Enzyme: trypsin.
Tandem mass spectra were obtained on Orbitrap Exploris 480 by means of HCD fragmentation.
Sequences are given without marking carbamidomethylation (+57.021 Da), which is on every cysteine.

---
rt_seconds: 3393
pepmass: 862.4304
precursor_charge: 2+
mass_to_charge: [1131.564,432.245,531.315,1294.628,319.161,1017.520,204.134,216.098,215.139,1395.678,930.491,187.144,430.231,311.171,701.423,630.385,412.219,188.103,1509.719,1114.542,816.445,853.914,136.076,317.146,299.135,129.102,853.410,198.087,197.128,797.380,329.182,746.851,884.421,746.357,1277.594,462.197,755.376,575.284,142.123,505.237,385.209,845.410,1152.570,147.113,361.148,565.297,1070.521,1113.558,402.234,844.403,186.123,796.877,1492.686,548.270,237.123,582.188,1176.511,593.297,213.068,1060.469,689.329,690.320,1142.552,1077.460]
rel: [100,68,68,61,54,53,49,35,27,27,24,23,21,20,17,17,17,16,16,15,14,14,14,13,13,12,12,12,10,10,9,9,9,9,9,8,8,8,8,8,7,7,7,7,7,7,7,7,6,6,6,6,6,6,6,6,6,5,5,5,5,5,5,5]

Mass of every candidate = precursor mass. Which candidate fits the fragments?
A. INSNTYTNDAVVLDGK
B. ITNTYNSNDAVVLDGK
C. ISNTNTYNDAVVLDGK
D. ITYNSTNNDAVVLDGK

B = ITNTYNSNDAVVLDGK. Count of matched b and y ions: 9 for A, 18 for B, 9 for C and 12 for D.

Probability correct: 99%
Fragment matches:
129.102,y1-H2O
136.076,Y immonium
147.113,y1
186.123,y2-H2O
187.144,a2
188.103,TN-CO internal
197.128,b2-H2O
198.087,TN-H2O internal
204.134,y2
215.139,b2
216.098,TN internal
299.135,TNT-H2O internal
311.171,b3-H2O
317.146,TNT internal
319.161,y3
329.182,b3
385.209,DAVV internal
402.234,a4
412.219,b4-H2O
430.231,b4
432.245,y4
531.315,y5
565.297,a5
575.284,b5-H2O
593.297,b5
630.385,y6
689.329,b6-H2O
701.423,y7
746.357,y14-H2O++
746.851,y14-NH3++
796.877,y15-H2O++
797.380,y15-NH3++
816.445,y8
853.914,prec-NH3++
930.491,y9
1017.520,y10
1113.558,y11-H2O
1114.542,y11-NH3
1131.564,y11
1176.511,b11-NH3
1277.594,y12-NH3
1294.628,y12
1395.678,y13
1492.686,y14-NH3
1509.719,y14